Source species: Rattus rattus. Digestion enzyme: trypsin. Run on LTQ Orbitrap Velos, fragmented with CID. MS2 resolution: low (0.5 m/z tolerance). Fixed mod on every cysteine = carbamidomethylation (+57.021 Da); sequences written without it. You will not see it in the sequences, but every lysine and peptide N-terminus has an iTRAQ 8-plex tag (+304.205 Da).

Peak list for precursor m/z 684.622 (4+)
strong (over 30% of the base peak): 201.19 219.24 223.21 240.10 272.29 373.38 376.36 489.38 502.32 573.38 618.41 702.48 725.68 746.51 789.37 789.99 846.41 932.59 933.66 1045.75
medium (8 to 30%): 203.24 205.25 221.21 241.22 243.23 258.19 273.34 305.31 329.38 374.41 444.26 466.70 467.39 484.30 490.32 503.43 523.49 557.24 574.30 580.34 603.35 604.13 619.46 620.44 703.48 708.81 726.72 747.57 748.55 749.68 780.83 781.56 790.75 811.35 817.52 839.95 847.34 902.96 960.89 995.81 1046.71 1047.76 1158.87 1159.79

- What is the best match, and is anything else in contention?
  1. AIEQADLLQEDAKEAETPR, probability 99%

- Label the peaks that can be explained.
  y2 272.29, y3 373.38, y3 iso1 374.41, b1 376.36, y4-H2O or y10^3 484.30, b2 489.38, b2 iso1 490.32, y4 502.32, y4 iso1 503.43, y5 573.38, y5 iso1 574.30, b3 618.41, y6 702.48, b10^2 708.81, y10^2 725.68, b4 746.51, y11^2 789.37, b5 817.52, y12^2 846.41, b6 932.59, b6 iso1 933.66, y15^2 995.81, b7 1045.75, b7 iso1 1046.71, b8 1158.87, b8 iso1 1159.79

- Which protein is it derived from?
  AP complex subunit sigma (Ap1s2, A0A8I5ZVG9, Rattus norvegicus), residues 133 to 151.

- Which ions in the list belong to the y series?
  y2, y3, y4, y5, y6, y10, y11, y12 and y15.

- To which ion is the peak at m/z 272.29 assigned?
  m/z 272.29 corresponds to y2, i.e. the last 2 residues (PR), charge 1+.